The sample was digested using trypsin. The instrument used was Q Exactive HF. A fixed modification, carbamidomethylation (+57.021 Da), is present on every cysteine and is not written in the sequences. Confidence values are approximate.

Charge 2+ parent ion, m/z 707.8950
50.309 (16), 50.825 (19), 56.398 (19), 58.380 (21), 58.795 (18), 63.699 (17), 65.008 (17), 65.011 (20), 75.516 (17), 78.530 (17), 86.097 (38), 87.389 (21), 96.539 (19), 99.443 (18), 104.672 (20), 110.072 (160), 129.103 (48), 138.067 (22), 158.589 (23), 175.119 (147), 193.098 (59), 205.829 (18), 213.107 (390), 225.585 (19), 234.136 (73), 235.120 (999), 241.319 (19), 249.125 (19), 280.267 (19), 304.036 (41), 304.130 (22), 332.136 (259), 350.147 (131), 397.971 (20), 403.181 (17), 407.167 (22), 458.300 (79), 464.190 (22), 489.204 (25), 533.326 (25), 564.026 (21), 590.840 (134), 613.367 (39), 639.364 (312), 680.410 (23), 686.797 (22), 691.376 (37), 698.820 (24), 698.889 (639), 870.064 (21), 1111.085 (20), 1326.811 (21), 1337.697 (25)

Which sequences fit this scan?
HPDGGPLKPVLER - 99%

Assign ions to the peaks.
175.119 y1, 613.367 y5, 533.326 y10 2+, 590.840 y11 2+, 639.364 y12 2+, 235.120 b2, 350.147 b3, 407.167 b4, 464.190 b5, 332.136 b3-H2O, 698.889 parent-H2O 2+, 86.097 L/I immonium, 110.072 H immonium

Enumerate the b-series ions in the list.
b2, b3, b4 and b5.